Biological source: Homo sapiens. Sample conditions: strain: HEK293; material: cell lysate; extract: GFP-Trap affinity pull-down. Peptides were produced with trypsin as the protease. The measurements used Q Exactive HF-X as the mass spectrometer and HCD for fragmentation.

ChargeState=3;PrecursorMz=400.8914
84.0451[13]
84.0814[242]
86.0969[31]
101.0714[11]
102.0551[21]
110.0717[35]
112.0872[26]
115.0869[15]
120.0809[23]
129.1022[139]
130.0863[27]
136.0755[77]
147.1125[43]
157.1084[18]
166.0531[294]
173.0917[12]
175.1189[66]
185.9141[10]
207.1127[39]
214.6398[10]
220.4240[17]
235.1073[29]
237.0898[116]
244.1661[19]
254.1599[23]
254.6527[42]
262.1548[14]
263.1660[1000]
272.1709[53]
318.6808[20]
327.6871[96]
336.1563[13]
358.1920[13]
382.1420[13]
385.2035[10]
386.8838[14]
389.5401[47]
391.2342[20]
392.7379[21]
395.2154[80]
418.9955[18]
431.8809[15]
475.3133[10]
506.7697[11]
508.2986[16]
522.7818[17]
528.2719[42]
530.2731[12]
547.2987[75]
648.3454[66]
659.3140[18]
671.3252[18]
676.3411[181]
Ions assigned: {"175.1189": "y1 +R", "272.1709": "y2 +P", "214.6398": "y3 2+ +R", "263.1660": "y4 2+ +P", "327.6871": "y5 2+ +E", "385.2035": "y6 2+ +D", "358.1920": "y8 3+ +FR", "547.2987": "b4", "676.3411": "b5 +E", "157.1084": "y1-H2O", "254.1599": "y2-H2O", "508.2986": "y4-NH3", "254.6527": "y4-NH3 2+", "318.6808": "y5-H2O 2+", "528.2719": "y8-NH3 2+", "530.2731": "b4-NH3", "659.3140": "b5-NH3", "648.3454": "a5", "395.2154": "precursor-NH3 3+", "84.0451": "Imm-E-H2O", "84.0814": "Imm-K-NH3", "102.0551": "Imm-E", "112.0872": "Imm-R-NH3", "120.0809": "Imm-F"}
Assignment: KFRDEPRPR (high)
Formula: C52H85N19O14; Monoisotopic mass: 1199.6523 Da; Precursor mass error: +0.0 ppm; Matched intensity: 65%; Cleavages seen: 7 of 8; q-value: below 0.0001; Organism: Homo sapiens; Neutral mass: 1199.652 Da